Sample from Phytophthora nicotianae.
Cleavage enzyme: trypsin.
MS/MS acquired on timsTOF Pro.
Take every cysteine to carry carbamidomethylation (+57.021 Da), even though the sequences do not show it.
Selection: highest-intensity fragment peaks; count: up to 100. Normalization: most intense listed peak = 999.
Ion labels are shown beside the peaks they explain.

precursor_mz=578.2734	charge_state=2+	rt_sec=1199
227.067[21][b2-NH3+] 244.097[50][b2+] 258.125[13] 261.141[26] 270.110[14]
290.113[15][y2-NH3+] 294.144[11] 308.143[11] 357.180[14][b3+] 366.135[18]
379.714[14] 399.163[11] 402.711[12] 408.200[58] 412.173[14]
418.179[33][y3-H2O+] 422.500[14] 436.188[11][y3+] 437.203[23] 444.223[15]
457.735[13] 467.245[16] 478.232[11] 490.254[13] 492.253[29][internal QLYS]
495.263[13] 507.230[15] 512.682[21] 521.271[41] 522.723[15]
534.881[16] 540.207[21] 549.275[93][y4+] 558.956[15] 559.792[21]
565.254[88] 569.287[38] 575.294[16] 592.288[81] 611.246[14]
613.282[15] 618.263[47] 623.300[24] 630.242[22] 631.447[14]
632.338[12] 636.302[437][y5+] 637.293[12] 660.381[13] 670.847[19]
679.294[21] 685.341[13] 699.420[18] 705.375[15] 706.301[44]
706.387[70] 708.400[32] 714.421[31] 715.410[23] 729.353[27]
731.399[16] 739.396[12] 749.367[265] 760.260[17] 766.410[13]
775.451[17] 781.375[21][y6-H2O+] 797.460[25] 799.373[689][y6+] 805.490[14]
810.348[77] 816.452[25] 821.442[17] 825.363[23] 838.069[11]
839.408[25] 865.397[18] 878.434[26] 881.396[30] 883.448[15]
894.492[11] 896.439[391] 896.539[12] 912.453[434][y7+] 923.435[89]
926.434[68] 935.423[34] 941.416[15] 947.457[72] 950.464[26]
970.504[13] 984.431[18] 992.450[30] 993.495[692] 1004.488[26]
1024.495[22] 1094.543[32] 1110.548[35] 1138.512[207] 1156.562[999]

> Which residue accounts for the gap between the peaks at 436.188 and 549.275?
The gap comes to 113.087. The residue that fits is leucine or isoleucine (L/I), residue mass 113.084.

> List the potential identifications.
DQLYSLECK (prob. 98%)

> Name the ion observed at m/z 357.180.
You are looking at b3+ at m/z 357.180, which corresponds to the first 3 residues (DQL), charge 1+.

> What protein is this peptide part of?
Uncharacterized protein (L914_08962, W2L837), residues 67 to 75; it is shared, with other genes numbering 1.

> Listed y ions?
y3, y4, y5, y6 and y7.